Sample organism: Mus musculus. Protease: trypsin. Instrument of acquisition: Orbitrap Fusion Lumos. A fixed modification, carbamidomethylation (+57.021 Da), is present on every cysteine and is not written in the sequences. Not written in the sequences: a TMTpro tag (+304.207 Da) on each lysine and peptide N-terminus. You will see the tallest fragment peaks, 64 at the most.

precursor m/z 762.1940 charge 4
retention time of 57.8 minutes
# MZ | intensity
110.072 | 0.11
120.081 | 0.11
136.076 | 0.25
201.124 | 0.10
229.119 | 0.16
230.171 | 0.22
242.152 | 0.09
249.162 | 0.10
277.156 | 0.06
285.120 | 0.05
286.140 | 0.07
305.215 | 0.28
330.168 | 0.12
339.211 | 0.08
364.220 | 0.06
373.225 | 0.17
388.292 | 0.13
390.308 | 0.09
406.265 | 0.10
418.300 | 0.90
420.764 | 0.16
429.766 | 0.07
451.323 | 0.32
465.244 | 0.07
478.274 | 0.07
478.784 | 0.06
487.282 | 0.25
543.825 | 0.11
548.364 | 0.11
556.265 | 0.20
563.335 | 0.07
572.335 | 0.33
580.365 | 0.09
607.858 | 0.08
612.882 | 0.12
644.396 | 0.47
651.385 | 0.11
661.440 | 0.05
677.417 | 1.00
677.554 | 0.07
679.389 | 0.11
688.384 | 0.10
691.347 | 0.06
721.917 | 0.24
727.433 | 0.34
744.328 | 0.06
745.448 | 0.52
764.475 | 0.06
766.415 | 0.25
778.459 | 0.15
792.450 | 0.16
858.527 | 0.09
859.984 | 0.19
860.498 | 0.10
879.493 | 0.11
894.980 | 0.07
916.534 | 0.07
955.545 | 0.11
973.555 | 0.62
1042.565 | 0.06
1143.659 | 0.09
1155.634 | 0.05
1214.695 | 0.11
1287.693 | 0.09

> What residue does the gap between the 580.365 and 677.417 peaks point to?
The residue matching the gap of 97.052 is proline (P), residue mass 97.053.

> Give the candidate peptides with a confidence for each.
LPETIDLGALYLSMKDPEK - 99%

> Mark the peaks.
677.417 = y3, 418.300 = b1, 973.555 = b6, 745.448 = b4, 644.396 = b3, 727.433 = b4-H2O, 451.323 = y1, 305.215 = intact tag, 136.076 = imm Y, 766.415 = internal SMKD, 721.917 = y7++, 556.265 = internal PETID, 859.984 = y9++, 229.119 = internal ID, 792.450 = y4, 778.459 = y8++, 330.168 = internal TID, 612.882 = y5++, 1214.695 = b9, 651.385 = internal SMK, 955.545 = b6-H2O, 249.162 = internal LY-CO, 201.124 = internal LS, 580.365 = y2, 1143.659 = b8, 242.152 = internal LGA, 858.527 = b5, 390.308 = a1, 339.211 = y3++, 286.140 = internal DLG, 916.534 = y10++, 563.335 = y2-NH3, 277.156 = internal LY

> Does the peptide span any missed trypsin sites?
missed=1; after K15.